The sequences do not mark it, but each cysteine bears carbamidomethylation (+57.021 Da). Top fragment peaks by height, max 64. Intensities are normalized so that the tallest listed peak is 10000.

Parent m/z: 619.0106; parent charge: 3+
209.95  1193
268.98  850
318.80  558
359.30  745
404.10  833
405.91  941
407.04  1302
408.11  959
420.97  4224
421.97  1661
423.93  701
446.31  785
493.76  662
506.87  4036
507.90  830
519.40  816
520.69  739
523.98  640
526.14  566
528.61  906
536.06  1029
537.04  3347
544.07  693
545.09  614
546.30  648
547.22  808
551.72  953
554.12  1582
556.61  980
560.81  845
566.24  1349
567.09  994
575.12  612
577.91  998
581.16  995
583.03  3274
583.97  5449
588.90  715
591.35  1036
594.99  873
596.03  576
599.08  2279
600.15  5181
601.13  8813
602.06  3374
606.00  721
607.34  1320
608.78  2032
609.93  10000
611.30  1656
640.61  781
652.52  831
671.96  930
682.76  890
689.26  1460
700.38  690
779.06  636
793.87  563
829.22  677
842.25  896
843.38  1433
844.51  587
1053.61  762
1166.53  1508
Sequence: GLLTDETLPLLNESALR (prob. 90%)
Molecular formula: C81H139N21O28 | Calculated monoisotopic mass: 1854.0098 Da | Backbone bonds with an ion: 5 of 16
Ions assigned: y3 359.30; y4 446.31; y9²⁺ 506.87; b11²⁺ 583.97; b6-H2O 611.30; y6 689.26; b8 843.38; b8 isotope 844.51; b10 1053.61; b11 1166.53

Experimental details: Protein digestion was performed with trypsin. Fragmented by CID. Fragments were measured at unit resolution, so match them within 0.5 m/z.